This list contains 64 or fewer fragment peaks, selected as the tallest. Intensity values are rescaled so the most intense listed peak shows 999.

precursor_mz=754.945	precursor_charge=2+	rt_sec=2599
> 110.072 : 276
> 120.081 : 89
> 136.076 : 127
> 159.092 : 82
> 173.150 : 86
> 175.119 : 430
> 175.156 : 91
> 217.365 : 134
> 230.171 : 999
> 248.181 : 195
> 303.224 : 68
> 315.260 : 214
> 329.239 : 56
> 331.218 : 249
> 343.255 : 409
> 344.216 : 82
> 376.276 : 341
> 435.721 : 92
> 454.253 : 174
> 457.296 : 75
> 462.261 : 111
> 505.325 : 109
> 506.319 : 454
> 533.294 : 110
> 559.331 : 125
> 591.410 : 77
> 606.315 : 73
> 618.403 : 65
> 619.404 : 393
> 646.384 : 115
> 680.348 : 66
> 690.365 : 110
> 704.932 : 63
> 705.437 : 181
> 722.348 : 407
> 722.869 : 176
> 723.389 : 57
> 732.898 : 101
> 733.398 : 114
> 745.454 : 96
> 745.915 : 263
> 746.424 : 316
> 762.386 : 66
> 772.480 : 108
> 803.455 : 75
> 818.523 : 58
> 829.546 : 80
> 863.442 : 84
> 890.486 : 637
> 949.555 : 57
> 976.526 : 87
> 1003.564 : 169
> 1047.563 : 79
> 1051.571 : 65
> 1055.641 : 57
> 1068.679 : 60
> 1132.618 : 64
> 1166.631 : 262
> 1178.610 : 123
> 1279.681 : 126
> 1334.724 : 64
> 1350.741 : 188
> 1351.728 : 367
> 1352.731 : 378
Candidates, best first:
  (tmt)-IYIPLPEAHAR | confident
Modifications: a TMT 6/10/11-plex tag on the N-terminus; Chemical formula: C68[13C]4H114N17[15N]O17; Theoretical neutral mass: 1507.8714 Da; Explained intensity: 46%; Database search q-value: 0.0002; Protein: Vacuolar protein sorting 4 homolog B (Vps4b, A0ABK0L781); Taxon: Rattus norvegicus; Residues whose order the peaks leave open: P4-L5, P6-E7, A8-A10
Annotation:
- immonium H, 110.072
- immonium Y, 136.076
- y1, 175.119
- whole tag, 230.171
- a1, 315.260
- b1, 343.255
- y4, 454.253
- b2, 506.319
- a3, 591.410
- b3, 619.404
- y6, 680.348
- parent-NH3^2, 746.424
- b5, 829.546
- y8, 890.486
- y9, 1003.564
- b7, 1055.641
- y10, 1166.631
Further peaks fit a co-eluting peptide: (tmt)-TMALTWASSGVR, 2+, precursor 754.91. Ions: b2 462.261, b3 533.294, b4 646.384, y7 762.386, y8 863.442, y9 976.526, y10 1047.563, b9 1178.610

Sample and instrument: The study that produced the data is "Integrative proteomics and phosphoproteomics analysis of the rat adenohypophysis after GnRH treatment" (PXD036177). This one is from Rattus norvegicus. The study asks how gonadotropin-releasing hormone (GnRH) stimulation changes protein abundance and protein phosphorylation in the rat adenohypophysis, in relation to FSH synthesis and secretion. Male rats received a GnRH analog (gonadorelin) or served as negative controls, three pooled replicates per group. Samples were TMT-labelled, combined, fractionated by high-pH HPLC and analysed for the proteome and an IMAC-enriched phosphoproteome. Sample details: material: adenohypophysis; multiplexed conditions: negative control and GnRH (gonadorelin) treated. Proteins were proteolysed with trypsin. Acquisition details: instrument Q Exactive HF, fragmentation HCD.